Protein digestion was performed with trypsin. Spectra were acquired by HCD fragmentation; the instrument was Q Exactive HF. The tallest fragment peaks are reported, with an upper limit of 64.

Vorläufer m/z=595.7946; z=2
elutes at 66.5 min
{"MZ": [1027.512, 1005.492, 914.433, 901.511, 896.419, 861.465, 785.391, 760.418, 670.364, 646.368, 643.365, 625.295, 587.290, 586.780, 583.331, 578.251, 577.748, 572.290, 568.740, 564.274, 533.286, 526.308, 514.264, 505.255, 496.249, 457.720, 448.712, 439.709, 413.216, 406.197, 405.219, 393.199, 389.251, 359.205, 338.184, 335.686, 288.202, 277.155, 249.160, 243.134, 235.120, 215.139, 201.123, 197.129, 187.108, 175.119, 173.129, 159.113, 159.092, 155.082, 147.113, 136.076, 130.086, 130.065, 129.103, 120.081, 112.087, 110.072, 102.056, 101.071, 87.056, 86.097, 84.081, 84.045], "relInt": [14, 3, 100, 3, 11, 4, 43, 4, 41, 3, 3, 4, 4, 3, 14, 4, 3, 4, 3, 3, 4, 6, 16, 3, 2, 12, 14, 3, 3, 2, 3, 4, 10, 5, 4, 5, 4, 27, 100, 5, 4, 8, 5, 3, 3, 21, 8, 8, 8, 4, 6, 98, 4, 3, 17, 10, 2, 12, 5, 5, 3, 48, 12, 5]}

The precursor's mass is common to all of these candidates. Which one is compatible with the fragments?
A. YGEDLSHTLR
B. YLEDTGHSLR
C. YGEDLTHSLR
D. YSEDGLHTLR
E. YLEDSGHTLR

E, that is, YLEDSGHTLR. The b and y ion matches total 7 for A, 12 for B, 5 for C, 6 for D and 15 for E.

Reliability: 99%
Peak annotations:
  175.119 y1+
  288.202 y2+
  389.251 y3+
  526.308 y4+
  583.331 y5+
  670.364 y6+
  335.686 y6++
  785.391 y7+
  393.199 y7++
  914.433 y8+
  457.720 y8++
  1027.512 y9+
  514.264 y9++
  277.155 b2+
  406.197 b3+
  896.419 y8-H2O+
  448.712 y8-H2O++
  505.255 y9-H2O++
  249.160 a2+
  197.129 TL-H2O internal
  215.139 TL internal
  243.134 LE internal
  84.045 Imm-E-H2O
  86.097 Imm-L/I
  102.056 Imm-E
  110.072 Imm-H
  112.087 Imm-R-NH3
  136.076 Imm-Y